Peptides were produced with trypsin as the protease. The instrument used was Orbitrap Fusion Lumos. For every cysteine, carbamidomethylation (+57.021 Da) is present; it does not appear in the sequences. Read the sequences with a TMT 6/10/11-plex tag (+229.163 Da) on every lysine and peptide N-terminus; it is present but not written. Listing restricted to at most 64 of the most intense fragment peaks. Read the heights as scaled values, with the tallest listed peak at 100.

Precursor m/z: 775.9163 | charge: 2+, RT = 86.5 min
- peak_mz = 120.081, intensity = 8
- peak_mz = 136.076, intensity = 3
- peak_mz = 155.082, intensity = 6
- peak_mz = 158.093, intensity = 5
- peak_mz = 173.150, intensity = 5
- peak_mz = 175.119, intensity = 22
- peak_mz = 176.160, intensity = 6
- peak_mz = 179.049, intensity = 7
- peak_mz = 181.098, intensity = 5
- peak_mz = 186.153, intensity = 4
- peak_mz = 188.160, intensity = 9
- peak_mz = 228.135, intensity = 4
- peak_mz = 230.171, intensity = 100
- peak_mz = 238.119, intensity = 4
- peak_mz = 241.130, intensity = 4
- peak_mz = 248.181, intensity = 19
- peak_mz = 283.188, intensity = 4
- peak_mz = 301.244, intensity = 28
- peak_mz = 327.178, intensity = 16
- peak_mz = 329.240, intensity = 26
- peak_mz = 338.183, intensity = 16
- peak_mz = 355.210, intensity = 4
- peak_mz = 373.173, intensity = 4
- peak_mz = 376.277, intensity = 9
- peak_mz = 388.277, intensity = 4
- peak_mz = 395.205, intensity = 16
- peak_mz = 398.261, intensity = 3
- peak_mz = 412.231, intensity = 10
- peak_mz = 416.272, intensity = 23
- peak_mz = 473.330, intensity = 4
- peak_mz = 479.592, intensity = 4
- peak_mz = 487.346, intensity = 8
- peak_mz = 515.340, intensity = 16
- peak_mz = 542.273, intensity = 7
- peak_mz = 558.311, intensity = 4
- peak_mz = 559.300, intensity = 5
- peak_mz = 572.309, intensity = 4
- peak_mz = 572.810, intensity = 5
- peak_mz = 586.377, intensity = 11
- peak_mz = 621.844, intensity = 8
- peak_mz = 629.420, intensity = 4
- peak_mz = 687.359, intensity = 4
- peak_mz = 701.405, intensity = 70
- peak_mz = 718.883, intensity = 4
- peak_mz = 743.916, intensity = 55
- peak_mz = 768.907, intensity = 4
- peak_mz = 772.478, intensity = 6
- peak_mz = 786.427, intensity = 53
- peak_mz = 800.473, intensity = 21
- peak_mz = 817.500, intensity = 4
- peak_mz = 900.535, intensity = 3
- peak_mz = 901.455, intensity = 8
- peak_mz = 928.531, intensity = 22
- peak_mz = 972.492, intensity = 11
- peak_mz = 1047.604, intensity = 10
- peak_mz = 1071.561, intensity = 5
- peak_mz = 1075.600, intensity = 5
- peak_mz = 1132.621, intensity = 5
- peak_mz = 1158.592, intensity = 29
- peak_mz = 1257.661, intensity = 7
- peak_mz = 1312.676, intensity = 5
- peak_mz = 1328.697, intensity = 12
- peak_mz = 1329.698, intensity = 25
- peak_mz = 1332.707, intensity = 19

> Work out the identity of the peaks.
175.119: y1+ +R; 329.240: b1+ +V; 416.272: b2+ +S; 515.340: b3+ +V; 586.377: b4+ +A; 701.405: b5+ +D; 800.473: b6+ +V; 928.531: b7+ +Q; 1075.600: b8+ +F; 1132.621: b9+ +G; 158.093: y1-NH3+; 355.210: y3-CH4SO+; 412.231: y4-CH4SO+; 559.300: y5-CH4SO+; 687.359: y6-CH4SO+; 786.427: y7-CH4SO+; 901.455: y8-CH4SO+; 972.492: y9-CH4SO+; 1071.561: y10-CH4SO+; 1158.592: y11-CH4SO+; 398.261: b2-H2O+; 301.244: a1+; 388.277: a2+; 487.346: a3+; 772.478: a6+; 900.535: a7+; 1047.604: a8+; 743.916: precursor-CH4SO++; 373.173: int SVAD; 120.081: immonium F; 230.171: cleaved tag

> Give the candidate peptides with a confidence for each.
VSVADVQFGPM(+15.99)R - 0.99

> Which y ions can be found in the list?
y1.

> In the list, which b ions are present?
b1, b2, b3, b4, b5, b6, b7, b8 and b9.